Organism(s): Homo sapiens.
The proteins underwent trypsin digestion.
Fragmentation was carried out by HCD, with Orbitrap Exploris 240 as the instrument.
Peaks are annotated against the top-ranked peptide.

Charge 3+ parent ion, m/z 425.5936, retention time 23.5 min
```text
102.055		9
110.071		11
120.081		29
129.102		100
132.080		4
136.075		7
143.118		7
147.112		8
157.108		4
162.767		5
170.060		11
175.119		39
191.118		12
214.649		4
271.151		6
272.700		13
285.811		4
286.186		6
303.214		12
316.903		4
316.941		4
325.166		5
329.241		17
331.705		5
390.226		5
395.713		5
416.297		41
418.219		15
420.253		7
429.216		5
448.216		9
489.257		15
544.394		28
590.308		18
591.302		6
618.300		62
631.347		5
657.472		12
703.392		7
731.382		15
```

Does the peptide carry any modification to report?
No, none to report.

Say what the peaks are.
175.119 → y1
303.214 → y2
416.297 → y3
544.394 → y4
272.700 → y4++
657.472 → y5
329.241 → y5++
271.151 → b2
418.219 → b3
489.257 → b4
618.300 → b5
731.382 → b6
157.108 → y1-H2O
286.186 → y2-NH3
390.226 → a3
590.308 → a5
703.392 → a6
102.055 → immonium E
120.081 → immonium F

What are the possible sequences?
RNFAELKIKR (0.99)